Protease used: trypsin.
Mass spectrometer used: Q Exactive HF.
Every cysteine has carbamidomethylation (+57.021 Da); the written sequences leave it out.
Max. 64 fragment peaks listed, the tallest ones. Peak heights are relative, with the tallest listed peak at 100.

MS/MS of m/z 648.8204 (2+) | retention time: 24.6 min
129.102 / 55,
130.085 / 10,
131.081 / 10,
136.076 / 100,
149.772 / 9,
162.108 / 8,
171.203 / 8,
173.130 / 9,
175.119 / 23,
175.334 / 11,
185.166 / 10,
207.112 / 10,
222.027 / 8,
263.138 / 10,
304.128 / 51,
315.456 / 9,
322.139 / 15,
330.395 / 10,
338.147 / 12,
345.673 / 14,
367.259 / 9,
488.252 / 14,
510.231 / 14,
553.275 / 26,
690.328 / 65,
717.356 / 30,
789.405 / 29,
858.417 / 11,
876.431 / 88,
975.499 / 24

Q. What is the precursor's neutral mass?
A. 1295.626 Da = 2 × (m/z − 1.00728).

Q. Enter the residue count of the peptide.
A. Peptide length = 12 residues.

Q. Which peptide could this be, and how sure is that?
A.
* GTYVSVHSSGFR, probability 99%

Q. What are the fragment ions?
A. 136.076 -> imm(Y), 876.431 -> y8, 690.328 -> y6, 304.128 -> b3-H2O, 789.405 -> y7, 553.275 -> y5, 975.499 -> y9, 175.119 -> y1, 322.139 -> b3, 488.252 -> y9 2+, 345.673 -> y6 2+, 858.417 -> y8-H2O, 263.138 -> int YV, 131.081 -> a2

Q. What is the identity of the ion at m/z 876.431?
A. m/z 876.431: y8, the last 8 residues (SVHSSGFR), charge 1+.

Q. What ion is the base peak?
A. The signal at m/z 136.076 corresponds to imm(Y), namely the immonium ion of tyrosine.

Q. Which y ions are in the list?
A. y1, y5, y6, y7, y8 and y9.

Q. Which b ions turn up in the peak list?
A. b3.